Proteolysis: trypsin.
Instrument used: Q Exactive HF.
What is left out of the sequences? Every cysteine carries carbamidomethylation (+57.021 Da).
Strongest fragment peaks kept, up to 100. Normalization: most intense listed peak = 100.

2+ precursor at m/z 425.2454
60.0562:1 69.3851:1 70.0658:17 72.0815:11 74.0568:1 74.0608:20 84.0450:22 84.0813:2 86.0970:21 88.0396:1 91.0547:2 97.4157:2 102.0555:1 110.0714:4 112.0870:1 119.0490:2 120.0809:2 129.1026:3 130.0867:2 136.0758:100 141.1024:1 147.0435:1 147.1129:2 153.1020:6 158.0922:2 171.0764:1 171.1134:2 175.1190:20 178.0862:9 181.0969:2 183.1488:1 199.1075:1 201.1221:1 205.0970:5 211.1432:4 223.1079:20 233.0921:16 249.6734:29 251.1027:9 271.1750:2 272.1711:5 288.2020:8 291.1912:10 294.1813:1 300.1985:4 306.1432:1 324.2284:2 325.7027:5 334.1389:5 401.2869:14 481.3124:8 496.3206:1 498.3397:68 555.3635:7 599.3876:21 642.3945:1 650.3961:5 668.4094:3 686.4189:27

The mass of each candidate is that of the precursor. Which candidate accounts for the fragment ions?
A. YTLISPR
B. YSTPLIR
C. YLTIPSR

Option B, YSTPLIR. Matched b and y ion counts: 3 for A, 9 for B and 2 for C.

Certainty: confident
Fragment ions: 70.07 imm(P) | 74.06 imm(T) | 86.10 imm(L/I) | 112.09 imm(R-NH3) | 136.08 imm(Y) | 158.09 y1-NH3+ | 171.11 int. TP-CO | 175.12 y1+ | 181.10 int. TP-H2O | 183.15 int. PL-CO | 199.11 int. TP | 211.14 int. PL | 223.11 a2+ | 233.09 b2-H2O+ | 249.67 y4++ | 251.10 b2+ | 271.18 y2-NH3+ | 288.20 y2+ | 291.19 y5-H2O++ | 300.20 y5++ | 324.23 int. PLI | 334.14 b3-H2O+ | 401.29 y3+ | 481.31 y4-NH3+ | 498.34 y4+ | 599.39 y5+ | 668.41 y6-H2O+ | 686.42 y6+